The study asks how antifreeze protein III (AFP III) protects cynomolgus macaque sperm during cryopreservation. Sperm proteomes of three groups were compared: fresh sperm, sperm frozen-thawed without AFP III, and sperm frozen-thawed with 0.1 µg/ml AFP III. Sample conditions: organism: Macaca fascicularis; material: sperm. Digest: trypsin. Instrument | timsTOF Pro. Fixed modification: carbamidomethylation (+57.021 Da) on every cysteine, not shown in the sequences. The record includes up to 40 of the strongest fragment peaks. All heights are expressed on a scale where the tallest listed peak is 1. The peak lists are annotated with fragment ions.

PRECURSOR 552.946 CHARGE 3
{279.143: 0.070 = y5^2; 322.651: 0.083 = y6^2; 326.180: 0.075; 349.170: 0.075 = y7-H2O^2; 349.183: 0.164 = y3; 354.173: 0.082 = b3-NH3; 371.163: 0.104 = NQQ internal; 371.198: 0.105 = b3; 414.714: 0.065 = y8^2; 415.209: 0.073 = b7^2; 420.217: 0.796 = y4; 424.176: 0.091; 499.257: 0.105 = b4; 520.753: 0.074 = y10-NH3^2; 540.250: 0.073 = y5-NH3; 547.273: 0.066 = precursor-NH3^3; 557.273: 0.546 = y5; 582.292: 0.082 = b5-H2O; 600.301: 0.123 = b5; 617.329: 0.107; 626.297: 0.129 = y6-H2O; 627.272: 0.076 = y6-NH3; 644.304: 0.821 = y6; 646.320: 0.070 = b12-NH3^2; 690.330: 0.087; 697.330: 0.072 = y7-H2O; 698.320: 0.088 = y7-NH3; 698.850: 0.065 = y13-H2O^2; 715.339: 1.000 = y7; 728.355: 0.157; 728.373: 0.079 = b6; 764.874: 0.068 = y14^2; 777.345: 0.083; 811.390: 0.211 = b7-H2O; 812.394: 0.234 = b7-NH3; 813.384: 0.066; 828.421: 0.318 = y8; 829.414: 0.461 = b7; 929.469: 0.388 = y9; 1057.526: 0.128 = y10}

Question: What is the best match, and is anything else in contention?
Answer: KNQQTQTLASHASSR
P(correct): 99%
Alternatives: none

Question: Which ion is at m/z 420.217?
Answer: The ion at m/z 420.217 is y4, corresponding to the last 4 residues (ASSR), charge 1+.